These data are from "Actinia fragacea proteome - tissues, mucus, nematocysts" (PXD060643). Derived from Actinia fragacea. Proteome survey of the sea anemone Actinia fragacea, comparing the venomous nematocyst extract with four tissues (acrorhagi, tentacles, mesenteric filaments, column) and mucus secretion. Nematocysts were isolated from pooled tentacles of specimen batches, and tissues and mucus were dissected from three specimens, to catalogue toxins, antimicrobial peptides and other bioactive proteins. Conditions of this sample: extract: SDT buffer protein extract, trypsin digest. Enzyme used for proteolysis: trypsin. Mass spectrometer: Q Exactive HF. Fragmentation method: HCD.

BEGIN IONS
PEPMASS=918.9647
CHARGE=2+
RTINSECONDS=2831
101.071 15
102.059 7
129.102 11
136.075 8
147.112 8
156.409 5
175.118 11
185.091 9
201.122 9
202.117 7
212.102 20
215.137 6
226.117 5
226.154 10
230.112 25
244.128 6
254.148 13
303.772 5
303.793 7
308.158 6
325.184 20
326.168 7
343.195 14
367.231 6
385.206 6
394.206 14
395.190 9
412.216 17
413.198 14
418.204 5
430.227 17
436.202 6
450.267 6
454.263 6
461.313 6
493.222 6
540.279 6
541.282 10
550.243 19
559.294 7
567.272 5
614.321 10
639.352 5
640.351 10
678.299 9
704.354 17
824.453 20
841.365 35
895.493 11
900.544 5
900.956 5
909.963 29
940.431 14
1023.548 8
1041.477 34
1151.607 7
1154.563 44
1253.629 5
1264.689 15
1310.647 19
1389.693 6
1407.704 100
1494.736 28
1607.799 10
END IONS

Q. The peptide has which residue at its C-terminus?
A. Lysine, written K.

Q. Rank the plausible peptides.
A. QTLSPGVLTVYQGGSSDK - confident

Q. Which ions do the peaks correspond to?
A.
ion	m/z
a1	101.071
y1-18	129.102
Y immonium	136.075
y1	147.112
int SP	185.091
int LS	201.122
a2	202.117
b2-18	212.102
int TL	215.137
b2	230.112
y2-18	244.128
int PGV	254.148
b3-18	325.184
b3-17	326.168
b3	343.195
int PGVL	367.231
b4-18	412.216
b4-17	413.198
b4	430.227
y4	436.202
y5	493.222
y6	550.243
b6-17	567.272
y7	678.299
y14^2	704.354
y8	841.365
p-18^2	909.963
y9	940.431
y10	1041.477
y11	1154.563
y12	1253.629
y13	1310.647
y14-18	1389.693
y14	1407.704
y15	1494.736

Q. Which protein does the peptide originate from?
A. ATP synthase F(1) complex subunit delta, mitochondrial (LOC116294842, A0A6P8HT25, Actinia tenebrosa), residues 75 to 92.

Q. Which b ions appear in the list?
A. b2, b3 and b4.